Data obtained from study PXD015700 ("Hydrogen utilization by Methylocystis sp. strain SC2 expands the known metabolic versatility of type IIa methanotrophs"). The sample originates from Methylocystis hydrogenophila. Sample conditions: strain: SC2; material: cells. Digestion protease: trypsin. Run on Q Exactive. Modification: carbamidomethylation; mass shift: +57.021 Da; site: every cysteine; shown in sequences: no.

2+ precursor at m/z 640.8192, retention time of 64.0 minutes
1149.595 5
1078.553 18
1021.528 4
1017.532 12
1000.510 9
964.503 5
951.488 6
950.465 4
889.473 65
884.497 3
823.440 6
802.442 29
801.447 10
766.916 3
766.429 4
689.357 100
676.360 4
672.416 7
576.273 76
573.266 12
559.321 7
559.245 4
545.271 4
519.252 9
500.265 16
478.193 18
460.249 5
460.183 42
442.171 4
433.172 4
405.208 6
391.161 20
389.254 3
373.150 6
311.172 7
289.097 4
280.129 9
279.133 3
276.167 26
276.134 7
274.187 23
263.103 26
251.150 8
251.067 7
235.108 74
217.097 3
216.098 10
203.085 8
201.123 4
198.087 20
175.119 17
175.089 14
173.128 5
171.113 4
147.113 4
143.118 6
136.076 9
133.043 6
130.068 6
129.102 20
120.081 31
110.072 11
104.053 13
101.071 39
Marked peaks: 274.187 = y2 | 1078.553 = y10 | 175.119 = y1 | 175.089 = a2 | 104.053 = immonium M | 801.447 = y7 | 136.076 = immonium Y | 203.085 = b2 | 559.321 = y5 | 460.249 = y4 | 1149.595 = y11 | 964.503 = y8 | 1021.528 = y9
Interpretation: MAGGYELVADVR - 99%
Modified residues: none
Chemical formula: C55H89N15O18S
Precursor error: +0.6 ppm
Share of listed intensity explained: 14%
Cleavages seen: 9 of 11
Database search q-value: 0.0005
Measured neutral mass: 1279.624 Da
Residues whose order the peaks leave open: E6-L7, A9-D10
Probably mixed in: DFQSIIGNETR (2+), giving 263.103 = b2 | 276.167 = y2 | 391.161 = b3 | 405.208 = y3 | 478.193 = b4 | 519.252 = y4 | 576.273 = y5 | 689.357 = y6 | 802.442 = y7 | 889.473 = y8 | 1017.532 = y9